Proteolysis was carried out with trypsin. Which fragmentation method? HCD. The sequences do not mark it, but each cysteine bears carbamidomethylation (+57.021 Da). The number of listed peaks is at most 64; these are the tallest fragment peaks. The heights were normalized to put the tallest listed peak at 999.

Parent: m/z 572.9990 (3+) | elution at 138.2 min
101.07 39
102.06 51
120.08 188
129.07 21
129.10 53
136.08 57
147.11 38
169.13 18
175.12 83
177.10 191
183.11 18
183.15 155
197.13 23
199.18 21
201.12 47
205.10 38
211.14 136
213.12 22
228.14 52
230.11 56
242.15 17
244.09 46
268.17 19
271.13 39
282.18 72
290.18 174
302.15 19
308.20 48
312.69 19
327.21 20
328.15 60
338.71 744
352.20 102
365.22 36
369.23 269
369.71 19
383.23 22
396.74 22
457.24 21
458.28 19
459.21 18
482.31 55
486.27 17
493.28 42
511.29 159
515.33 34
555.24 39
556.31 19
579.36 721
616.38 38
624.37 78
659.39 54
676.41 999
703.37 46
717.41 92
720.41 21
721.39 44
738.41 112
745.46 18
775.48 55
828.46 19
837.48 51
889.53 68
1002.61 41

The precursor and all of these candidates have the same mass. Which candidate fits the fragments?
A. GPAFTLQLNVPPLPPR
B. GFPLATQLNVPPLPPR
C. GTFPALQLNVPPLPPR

Answer: B, GFPLATQLNVPPLPPR.

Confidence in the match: very high
Assigned peaks: y6 (676.41), y6++ (338.71), y5 (579.36), y3 (369.23), a2 (177.10), imm F (120.08), y5++ (290.18), internal PLATQ (511.29), internal PL-CO (183.15), internal PL (211.14), y3-NH3 (352.20), y1 (175.12), internal PLATQL (624.37), internal PLA (282.18), y8 (889.53), internal TQ (230.11), y4 (482.31), y7 (775.48), y6-NH3 (659.39), internal LN (228.14), internal PPL (308.20), y9 (1002.61), imm Q (101.07), b2 (205.10), internal VP (197.13), internal PLAT (383.23), internal TQLN (457.24), b3 (302.15), b8 (828.46), a5 (458.28), internal VP-CO (169.13), b5 (486.27), internal QL (242.15)